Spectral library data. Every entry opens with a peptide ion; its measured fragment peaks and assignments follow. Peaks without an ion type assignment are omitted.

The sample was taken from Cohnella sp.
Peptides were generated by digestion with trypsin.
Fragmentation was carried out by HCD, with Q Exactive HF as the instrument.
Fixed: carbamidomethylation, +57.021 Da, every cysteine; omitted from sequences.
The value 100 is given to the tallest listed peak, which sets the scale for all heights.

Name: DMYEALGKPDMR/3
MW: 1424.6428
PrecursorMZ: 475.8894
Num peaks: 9
136.076 83 imm(Y)
175.120 52 y1
219.080 100 a2
306.160 92 y2
364.149 41 internal YEA
444.246 32 y8++
518.241 50 y4
590.297 44 y10++
887.482 22 y8
Est. probability: 99%

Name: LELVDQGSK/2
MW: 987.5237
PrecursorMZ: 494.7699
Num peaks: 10
102.056 23 imm(E)
129.103 100 y1-H2O
130.087 27 y1-NH3
147.113 52 y1
215.140 49 a2
243.135 44 b2
419.226 15 y4
534.252 20 y5
633.321 25 y6
746.410 41 y7
Est. probability: 99%